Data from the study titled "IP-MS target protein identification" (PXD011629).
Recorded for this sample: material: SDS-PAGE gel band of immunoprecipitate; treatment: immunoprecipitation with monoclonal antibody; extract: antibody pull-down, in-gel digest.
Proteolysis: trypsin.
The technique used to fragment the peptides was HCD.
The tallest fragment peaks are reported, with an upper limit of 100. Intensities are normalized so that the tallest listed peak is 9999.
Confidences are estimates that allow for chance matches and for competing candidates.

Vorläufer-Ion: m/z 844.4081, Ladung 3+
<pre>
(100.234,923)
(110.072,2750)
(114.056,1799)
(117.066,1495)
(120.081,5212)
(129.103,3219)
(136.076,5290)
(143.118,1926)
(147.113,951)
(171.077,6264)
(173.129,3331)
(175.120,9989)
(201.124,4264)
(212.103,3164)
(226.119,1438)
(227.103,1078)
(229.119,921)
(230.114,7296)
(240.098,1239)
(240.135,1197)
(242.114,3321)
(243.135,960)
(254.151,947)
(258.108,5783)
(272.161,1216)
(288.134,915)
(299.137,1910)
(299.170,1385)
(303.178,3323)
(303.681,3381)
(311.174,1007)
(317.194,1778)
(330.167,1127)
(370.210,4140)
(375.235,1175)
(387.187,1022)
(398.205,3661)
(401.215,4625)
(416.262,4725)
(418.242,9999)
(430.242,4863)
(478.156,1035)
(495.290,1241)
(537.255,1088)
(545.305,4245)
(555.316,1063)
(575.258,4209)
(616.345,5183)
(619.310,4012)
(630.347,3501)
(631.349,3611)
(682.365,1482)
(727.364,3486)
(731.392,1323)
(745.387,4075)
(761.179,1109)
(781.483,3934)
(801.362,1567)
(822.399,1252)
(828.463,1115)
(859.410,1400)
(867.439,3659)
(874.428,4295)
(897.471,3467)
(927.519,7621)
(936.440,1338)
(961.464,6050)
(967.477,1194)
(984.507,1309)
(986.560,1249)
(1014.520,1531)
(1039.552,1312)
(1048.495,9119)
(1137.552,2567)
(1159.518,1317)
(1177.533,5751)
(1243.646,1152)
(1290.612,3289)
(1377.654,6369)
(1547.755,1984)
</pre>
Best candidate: [Acetyl]-AGSPGSGVSLEGISLESSEEAELQR (0.99)
PTMs: acetylation on the N-terminus | Chemical formula: C104H171N29O44 | Intensity explained: 49% | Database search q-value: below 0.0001 | Protein: Isoform 3 of MAGUK p55 subfamily member 2 (MPP2, Q14168-3) | Location: 2-26 | Precursor neutral mass: 2530.202 Da | Stretches of unproven order: P4-E11, G12-I13
Fragment ions: b1 at 114.056, b2 at 171.077, int(SL-CO) at 173.129, y1 at 175.120, int(SL) at 201.124, a3 at 230.114, b3-H2O at 240.098, int(GSP) at 242.114, int(LE) at 243.135, b3 at 258.108, int(GSPG) at 299.137, y2 at 303.178, int(SLE) at 330.167, int(SLEG) at 387.187, int(PGSGV) at 398.205, y3 at 416.262, y4 at 545.305, y5 at 616.345, y6-H2O at 727.364, y6 at 745.387, y7 at 874.428, y8 at 961.464, y9 at 1048.495, y22++ at 1137.552, y10-H2O at 1159.518, y10 at 1177.533, y11 at 1290.612, y12 at 1377.654, y14 at 1547.755